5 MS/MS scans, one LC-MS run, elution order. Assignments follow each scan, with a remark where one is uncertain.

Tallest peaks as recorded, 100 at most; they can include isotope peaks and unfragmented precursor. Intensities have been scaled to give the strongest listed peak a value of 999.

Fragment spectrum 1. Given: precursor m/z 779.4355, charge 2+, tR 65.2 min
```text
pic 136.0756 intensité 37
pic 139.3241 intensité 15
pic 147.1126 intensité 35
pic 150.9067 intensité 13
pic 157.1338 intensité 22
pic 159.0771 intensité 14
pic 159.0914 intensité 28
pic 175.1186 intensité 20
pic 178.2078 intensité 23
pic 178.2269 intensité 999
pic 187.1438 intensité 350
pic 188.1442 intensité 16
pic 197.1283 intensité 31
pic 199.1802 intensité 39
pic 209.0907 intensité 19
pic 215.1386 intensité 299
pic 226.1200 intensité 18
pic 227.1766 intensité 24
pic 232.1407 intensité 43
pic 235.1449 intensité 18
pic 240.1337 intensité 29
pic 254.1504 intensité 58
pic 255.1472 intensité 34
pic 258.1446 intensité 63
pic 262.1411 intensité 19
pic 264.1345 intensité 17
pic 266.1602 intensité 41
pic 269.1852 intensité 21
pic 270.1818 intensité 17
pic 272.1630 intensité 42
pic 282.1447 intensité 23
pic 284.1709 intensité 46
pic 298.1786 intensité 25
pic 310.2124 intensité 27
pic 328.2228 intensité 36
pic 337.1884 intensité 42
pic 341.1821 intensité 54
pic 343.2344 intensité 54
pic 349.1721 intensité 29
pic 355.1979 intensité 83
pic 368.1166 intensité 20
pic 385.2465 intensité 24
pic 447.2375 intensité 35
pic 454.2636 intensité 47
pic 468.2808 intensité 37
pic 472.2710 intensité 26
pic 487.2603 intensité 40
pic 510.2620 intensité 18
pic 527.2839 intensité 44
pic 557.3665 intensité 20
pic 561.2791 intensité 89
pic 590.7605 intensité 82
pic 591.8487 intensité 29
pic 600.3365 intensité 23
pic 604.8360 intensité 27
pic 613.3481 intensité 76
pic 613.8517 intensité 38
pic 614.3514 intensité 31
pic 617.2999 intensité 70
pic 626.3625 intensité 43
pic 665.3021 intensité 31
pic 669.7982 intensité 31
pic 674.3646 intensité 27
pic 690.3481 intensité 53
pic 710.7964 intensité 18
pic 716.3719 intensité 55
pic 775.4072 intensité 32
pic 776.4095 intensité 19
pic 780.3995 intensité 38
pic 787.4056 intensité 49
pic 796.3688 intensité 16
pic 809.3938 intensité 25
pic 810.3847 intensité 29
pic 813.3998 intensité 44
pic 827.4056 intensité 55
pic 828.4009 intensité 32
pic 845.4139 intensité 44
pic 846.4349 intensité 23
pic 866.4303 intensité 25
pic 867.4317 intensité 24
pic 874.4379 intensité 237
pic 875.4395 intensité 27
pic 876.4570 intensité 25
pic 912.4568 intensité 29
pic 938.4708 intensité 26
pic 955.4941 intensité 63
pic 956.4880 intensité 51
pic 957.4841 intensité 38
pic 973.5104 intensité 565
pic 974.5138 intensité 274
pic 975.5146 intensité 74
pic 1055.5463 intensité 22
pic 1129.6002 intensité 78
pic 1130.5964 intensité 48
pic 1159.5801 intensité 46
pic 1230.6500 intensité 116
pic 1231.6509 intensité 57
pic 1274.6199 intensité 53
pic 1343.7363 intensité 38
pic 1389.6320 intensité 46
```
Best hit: TIITGVPTTINYHK, probability 0.99
Annotated peaks: y8 = 973.5104 | a2 = 187.1438 | b2 = 215.1386 | y8 isotope = 974.5138 | y11 = 1230.6500 | y4 = 561.2791 | int TGVP = 355.1979 | y10 = 1129.6002 | y8 2nd isotope = 975.5146 | int TGV = 258.1446 | y8-H2O = 955.4941 | int GVP = 254.1504 | y11 isotope = 1231.6509 | int PTTINY = 690.3481 | y10 isotope = 1130.5964 | y2 = 284.1709 | int PTTIN = 527.2839 | int ITG = 272.1630 | y2-H2O = 266.1602 | y8++ = 487.2603 | y12 = 1343.7363 | imm(Y) = 136.0756 | b5-H2O = 468.2808 | b3 = 328.2228 | y3 = 447.2375 | y1 = 147.1126 | y6 = 775.4072 | b2-H2O = 197.1283 | int TGV-H2O = 240.1337 | y5 = 674.3646 | b3-H2O = 310.2124 | y7 = 876.4570 | int VPT = 298.1786 | int IITG = 385.2465 | y9-NH3 = 1055.5463 | y6 isotope = 776.4095

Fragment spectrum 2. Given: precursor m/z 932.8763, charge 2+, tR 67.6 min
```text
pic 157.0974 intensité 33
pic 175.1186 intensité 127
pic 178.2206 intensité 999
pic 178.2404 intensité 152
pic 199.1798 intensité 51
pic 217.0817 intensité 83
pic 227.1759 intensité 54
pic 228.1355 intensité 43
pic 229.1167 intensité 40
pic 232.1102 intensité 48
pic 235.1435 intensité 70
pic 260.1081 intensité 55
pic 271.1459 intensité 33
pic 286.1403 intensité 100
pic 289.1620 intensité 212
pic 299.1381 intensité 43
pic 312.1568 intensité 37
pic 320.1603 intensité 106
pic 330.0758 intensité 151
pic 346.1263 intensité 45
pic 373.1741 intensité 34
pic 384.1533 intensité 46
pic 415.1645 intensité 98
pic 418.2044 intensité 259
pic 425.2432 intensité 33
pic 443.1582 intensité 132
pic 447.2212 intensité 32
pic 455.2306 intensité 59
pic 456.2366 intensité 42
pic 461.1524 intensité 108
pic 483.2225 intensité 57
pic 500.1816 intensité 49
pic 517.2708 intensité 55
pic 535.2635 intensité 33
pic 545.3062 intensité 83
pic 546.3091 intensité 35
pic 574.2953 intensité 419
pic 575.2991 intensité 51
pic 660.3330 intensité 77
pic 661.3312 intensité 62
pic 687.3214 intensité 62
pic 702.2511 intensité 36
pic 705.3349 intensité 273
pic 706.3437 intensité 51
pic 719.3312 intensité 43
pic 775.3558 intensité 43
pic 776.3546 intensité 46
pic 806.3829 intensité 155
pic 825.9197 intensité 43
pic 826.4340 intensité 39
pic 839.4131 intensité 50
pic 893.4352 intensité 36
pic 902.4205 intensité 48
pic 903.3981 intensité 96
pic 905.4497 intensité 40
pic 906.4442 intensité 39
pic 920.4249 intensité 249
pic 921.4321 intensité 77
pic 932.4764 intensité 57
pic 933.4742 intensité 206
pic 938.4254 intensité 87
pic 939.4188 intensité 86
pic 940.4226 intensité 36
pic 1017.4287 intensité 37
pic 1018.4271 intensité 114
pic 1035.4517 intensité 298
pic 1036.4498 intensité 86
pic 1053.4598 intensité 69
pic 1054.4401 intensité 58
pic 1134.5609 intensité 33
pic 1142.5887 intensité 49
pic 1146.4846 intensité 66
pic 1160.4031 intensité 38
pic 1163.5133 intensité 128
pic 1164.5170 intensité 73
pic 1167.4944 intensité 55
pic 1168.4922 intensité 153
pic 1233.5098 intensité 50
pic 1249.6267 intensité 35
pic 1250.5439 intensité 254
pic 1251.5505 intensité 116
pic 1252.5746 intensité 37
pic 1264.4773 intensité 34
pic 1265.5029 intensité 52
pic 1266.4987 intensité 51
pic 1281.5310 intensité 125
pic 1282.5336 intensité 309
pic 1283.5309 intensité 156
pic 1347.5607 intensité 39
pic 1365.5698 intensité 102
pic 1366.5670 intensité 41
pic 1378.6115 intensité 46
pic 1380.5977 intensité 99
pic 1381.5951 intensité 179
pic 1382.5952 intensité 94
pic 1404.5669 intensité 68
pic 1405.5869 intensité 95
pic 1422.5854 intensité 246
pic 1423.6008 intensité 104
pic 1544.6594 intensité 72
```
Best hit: C(+39.99)DALGDSQDNTMGVENR, probability 0.70
Annotated peaks: y5 = 574.2953 | y9 = 1035.4517 | y6 = 705.3349 | y3 = 418.2044 | y11 = 1250.5439 | y8 = 920.4249 | y13 = 1422.5854 | y2 = 289.1620 | y7 = 806.3829 | b3 = 330.0758 | b4 = 443.1582 | y10 = 1163.5133 | y1 = 175.1186 | y11 isotope = 1251.5505 | y9-NH3 = 1018.4271 | y13 isotope = 1423.6008 | y12 = 1365.5698 | int LGD = 286.1403 | a4 = 415.1645 | y8-NH3 = 903.3981 | y9 isotope = 1036.4498 | y8 isotope = 921.4321 | y10 isotope = 1164.5170 | y10-NH3 = 1146.4846 | y6-H2O = 687.3214 | y4 = 517.2708 | y6 isotope = 706.3437 | y5 isotope = 575.2991 | y11-NH3 = 1233.5098 | b5 = 500.1816 | y8-H2O = 902.4205 | y12 isotope = 1366.5670 | int VE = 229.1167 | y12-H2O = 1347.5607 | int LGDS = 373.1741 | int GV = 157.0974

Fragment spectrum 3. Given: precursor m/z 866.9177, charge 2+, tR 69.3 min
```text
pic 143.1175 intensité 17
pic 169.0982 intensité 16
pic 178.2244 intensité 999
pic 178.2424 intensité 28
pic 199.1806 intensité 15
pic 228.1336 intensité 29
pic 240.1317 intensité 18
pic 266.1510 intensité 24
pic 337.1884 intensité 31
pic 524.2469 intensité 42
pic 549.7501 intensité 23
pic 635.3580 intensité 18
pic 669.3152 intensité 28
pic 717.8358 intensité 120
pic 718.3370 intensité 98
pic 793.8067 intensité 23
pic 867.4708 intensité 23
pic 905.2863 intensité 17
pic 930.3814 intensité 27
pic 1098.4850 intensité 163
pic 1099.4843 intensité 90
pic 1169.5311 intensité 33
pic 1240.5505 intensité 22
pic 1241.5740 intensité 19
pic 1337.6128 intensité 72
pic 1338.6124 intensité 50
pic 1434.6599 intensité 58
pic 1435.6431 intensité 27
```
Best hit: GLGAPPAAPASGFDGYER, probability 0.90
Annotated peaks: y10 = 1098.4850 | y14++ = 717.8358 | y14++ isotope = 718.3370 | y10 isotope = 1099.4843 | y13 = 1337.6128 | y14 = 1434.6599 | y13 isotope = 1338.6124 | y4 = 524.2469 | y11 = 1169.5311 | int APPA = 337.1884 | b3 = 228.1336 | y13++ = 669.3152 | y8 = 930.3814 | int APP = 266.1510 | y10++ = 549.7501 | y12 = 1240.5505 | b8 = 635.3580 | a2 = 143.1175

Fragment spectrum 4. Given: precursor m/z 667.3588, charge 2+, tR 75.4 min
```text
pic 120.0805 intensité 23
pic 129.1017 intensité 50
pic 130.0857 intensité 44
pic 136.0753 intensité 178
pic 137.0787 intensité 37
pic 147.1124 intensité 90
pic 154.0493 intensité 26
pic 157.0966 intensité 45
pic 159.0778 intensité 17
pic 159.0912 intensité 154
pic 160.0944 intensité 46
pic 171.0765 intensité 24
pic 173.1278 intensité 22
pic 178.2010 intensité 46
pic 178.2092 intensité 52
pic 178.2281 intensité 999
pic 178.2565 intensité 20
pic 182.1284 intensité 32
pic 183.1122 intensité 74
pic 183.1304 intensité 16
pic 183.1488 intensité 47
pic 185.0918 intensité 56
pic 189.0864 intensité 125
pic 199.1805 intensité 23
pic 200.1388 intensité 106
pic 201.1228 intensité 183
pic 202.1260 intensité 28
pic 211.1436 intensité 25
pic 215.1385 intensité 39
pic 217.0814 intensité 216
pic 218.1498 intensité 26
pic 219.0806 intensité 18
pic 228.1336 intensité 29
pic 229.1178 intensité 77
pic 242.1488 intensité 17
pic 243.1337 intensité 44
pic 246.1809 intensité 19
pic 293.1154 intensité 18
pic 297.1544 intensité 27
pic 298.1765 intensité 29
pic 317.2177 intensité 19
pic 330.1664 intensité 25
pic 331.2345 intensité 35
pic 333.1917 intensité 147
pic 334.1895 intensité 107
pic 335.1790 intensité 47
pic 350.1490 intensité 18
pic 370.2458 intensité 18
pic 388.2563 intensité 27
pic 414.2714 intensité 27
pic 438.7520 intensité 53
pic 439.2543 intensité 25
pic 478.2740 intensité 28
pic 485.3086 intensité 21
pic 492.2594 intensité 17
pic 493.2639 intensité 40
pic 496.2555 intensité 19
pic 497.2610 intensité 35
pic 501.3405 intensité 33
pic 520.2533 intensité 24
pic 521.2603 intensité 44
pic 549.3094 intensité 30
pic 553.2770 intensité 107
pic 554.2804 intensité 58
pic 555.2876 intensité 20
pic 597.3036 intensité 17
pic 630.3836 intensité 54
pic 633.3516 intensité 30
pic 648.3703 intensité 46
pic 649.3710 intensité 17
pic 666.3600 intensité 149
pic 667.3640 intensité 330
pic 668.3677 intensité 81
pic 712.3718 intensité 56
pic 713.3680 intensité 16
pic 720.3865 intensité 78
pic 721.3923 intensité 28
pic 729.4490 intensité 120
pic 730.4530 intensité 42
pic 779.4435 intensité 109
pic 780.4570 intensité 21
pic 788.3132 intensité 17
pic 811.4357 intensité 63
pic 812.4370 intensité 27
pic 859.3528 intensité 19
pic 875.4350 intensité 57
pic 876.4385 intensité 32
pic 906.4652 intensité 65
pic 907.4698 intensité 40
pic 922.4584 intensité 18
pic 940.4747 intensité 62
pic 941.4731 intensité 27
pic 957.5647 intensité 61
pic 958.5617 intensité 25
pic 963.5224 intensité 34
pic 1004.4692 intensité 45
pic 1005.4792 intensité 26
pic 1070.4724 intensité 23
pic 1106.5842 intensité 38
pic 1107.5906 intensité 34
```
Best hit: QVSLWSSASAAVK, probability 0.90
Annotated peaks: imm(W) = 159.0912 | a2 = 200.1388 | y1 = 147.1124 | y8 = 720.3865 | y9 = 906.4652 | y1-H2O = 129.1017 | imm(W) isotope = 160.0944 | y1-NH3 = 130.0857 | y9 isotope = 907.4698 | y11 = 1106.5842 | y11 isotope = 1107.5906 | y7 = 633.3516 | b2 = 228.1336 | y8 isotope = 721.3923 | b3-H2O = 297.1544 | y4 = 388.2563 | y3 = 317.2177 | y2 = 246.1809 | y4-H2O = 370.2458 | b5-NH3 = 597.3036

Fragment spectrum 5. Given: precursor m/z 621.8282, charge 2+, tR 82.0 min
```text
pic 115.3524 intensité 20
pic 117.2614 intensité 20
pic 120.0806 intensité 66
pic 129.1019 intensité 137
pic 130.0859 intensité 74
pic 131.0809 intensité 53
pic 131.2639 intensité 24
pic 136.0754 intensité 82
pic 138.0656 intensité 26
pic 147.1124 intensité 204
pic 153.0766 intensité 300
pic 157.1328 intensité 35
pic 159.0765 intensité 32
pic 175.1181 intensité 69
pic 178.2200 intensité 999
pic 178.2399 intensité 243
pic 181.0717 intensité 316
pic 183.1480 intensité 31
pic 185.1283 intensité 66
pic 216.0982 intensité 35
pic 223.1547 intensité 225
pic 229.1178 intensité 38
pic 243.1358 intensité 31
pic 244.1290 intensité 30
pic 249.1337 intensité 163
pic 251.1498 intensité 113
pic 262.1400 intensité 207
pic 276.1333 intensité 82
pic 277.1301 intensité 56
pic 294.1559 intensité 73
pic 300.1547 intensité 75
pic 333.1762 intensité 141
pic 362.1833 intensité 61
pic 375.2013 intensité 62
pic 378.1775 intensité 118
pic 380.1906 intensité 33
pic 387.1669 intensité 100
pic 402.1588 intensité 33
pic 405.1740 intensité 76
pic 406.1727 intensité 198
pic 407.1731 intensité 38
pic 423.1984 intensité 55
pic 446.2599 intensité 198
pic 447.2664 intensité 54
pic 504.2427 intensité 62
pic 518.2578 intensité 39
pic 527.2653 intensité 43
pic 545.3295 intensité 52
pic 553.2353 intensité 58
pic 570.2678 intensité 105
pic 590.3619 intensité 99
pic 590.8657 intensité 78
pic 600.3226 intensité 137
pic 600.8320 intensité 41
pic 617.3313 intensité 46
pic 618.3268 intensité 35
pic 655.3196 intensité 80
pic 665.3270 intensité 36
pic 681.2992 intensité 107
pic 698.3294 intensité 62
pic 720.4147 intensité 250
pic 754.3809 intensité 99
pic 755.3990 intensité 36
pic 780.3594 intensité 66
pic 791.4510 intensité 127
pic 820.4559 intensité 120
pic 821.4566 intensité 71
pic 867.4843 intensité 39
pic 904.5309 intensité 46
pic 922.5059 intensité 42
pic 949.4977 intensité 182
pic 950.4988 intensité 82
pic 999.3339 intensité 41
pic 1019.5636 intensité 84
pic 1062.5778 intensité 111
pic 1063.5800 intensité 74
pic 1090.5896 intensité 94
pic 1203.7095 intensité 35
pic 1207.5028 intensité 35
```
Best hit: (+43.01)-HIEFQVLADK, probability 0.90
Annotated peaks: b1 = 181.0717 | a1 = 153.0766 | y2 = 262.1400 | y1 = 147.1124 | y4 = 446.2599 | y8 = 949.4977 | y3 = 333.1762 | y1-H2O = 129.1019 | y7 = 820.4559 | y9 = 1062.5778 | b5-NH3 = 681.2992 | b4 = 570.2678 | int EFQ-H2O = 387.1669 | y8 isotope = 950.4988 | int EFQ = 405.1740 | int LAD = 300.1547 | y9 isotope = 1063.5800 | y1-NH3 = 130.0859 | b2 = 294.1559 | y7 isotope = 821.4566 | imm(F) = 120.0806 | b6-NH3 = 780.3594 | int EFQV = 504.2427 | b5 = 698.3294 | int FQV = 375.2013 | b3 = 423.1984 | y4 isotope = 447.2664 | y5 = 545.3295 | int IEFQ = 518.2578 | y2-H2O = 244.1290

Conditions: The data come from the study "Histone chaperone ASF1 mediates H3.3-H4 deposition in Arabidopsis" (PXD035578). The biological material was derived from Arabidopsis thaliana. Experimental condition: strain: Col-0; method: IP-MS, 140 min gradient, Orbitrap. Digestion: trypsin. Fragmentation type: HCD.